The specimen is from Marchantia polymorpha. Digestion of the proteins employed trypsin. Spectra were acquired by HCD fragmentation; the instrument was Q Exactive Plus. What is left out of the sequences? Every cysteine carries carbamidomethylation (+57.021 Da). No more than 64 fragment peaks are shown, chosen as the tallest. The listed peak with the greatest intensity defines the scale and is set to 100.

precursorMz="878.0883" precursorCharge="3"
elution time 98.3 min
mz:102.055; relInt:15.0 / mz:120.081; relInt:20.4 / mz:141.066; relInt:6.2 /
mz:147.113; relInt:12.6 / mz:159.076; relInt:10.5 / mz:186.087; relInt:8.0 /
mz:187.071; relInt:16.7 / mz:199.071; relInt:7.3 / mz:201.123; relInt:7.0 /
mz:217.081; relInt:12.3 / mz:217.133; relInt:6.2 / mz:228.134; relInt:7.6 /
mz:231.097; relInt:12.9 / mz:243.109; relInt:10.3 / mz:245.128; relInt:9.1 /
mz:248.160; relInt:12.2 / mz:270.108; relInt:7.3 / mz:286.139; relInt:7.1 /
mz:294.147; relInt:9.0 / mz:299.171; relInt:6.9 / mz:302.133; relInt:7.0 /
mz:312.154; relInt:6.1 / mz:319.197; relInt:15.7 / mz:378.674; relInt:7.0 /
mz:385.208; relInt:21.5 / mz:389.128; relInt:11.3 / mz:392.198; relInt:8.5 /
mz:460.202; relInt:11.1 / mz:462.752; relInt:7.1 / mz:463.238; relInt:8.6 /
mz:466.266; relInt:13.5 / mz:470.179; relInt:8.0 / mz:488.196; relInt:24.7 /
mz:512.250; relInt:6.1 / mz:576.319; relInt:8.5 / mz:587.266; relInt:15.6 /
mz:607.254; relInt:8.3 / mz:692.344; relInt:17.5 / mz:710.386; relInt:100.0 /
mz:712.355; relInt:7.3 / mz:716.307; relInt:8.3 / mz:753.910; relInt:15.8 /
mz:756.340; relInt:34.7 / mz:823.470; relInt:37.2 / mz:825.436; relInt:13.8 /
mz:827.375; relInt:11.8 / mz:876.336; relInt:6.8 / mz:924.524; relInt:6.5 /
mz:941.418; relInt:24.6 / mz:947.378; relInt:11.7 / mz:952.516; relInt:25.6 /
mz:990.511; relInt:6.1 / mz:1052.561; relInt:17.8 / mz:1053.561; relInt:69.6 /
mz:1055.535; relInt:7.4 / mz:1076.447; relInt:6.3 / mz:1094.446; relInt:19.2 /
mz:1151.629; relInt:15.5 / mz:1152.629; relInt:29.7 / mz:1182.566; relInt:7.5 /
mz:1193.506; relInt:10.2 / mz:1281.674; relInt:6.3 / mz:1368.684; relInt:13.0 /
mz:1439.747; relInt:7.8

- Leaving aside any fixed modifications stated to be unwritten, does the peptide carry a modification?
  None.

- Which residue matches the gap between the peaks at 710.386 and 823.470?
  gap=113.084; residue=leucine or isoleucine (L/I); residue mass=113.084

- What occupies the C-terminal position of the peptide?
  It is lysine (K).

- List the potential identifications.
  GESDVVECAFVASEVTELPFFATK
Est. probability: 99%

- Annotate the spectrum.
  102.06 imm(E), 120.08 imm(F), 147.11 y1, 159.08 a2, 187.07 b2, 199.07 int. ES-18, 201.12 int. VT, 217.08 int. ES, 217.13 int. PF-28, 231.10 int. TE, 245.13 int. PF, 248.16 y2, 302.13 int. SDV, 319.20 y3, 389.13 b4, 392.20 int. PFF, 460.20 a5, 466.27 y4, 488.20 b5, 587.27 b6, 710.39 y6, 716.31 b7, 823.47 y7, 876.34 b8, 947.38 b9, 952.52 y8, 1053.56 y9, 1094.45 b10, 1152.63 y10, 1193.51 b11, 1281.67 y11, 1439.75 y13
Likely co-fragmented peptide: VGLDPETIVQVIGQGAINAPM[Oxidation]FAM[Oxidation]K [z=3] - 294.15 y2, 385.21 b4, 512.25 y4, 712.36 b7, 756.34 y6, 825.44 b8, 827.38 y7, 941.42 y8, 1052.56 b10, 1151.63 b11, 1182.57 y11